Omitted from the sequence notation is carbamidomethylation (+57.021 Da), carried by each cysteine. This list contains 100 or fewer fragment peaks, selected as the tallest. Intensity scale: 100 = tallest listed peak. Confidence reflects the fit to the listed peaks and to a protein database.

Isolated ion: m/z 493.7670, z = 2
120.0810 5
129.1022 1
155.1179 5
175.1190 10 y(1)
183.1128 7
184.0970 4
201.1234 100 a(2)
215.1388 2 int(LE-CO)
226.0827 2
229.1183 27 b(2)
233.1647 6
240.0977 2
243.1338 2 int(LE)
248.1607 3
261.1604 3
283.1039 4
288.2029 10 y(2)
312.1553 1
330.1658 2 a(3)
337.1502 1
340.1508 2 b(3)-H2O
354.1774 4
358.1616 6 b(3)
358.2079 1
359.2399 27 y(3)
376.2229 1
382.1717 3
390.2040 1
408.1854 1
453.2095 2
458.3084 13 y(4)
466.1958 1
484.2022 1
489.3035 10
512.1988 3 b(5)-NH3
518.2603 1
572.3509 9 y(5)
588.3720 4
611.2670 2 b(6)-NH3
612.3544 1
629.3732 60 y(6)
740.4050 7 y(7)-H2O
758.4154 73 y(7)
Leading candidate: N(deam)LEGNVALR, 99%
Modifications: deamidation on N1
Elemental formula: C41H71N13O15
Monoisotopic mass: 985.5193 Da
Explained intensity: 82%
Cleavages seen: 7 of 8
Protein's organism: Homo sapiens
Precursor neutral mass: 985.519 Da
Order taken from the database: N1-L2

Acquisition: Sample organism: Homo sapiens. The proteins underwent trypsin digestion. These are HCD spectra.